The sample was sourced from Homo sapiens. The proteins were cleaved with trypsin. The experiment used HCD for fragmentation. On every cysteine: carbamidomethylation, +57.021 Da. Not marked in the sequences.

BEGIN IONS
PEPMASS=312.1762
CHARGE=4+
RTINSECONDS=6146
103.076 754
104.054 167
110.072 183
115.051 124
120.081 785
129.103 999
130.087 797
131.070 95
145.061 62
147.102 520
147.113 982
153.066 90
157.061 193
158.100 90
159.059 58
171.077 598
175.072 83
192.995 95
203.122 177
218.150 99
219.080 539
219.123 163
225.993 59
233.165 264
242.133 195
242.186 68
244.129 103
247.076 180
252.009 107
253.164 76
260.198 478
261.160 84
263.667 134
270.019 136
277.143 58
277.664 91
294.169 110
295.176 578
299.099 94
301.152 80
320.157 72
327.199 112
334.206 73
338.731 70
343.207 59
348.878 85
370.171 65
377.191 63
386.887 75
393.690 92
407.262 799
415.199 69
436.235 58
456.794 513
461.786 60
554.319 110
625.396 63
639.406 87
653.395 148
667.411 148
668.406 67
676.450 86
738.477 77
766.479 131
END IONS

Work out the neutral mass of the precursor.
1244.676 Da, found by subtracting 1.00728 from the m/z and multiplying the difference by 4.

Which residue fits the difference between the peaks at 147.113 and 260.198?
The step is 113.085; leucine or isoleucine (L/I) has residue mass 113.084 and matches it.

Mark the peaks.
147.11 is y1, 260.20 is y2, 676.45 is y5, 338.73 is y5^2, 407.26 is y6^2, 456.79 is y7^2, 386.89 is y9^3, 129.10 is y1-18, 130.09 is y1-17, 242.19 is y2-18, 175.07 is a2, 554.32 is internal-HRFL, 104.05 is M immonium, 110.07 is H immonium, 120.08 is F immonium

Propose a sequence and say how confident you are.
SDMVHRFLLK, 99%

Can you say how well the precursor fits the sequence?
Error +4.6 ppm vs. calculated m/z 312.1748.

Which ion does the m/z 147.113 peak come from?
The identity of the m/z 147.113 peak is y1: the last residue (K), charge 1+.

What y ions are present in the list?
y1, y2, y5, y6, y7 and y9.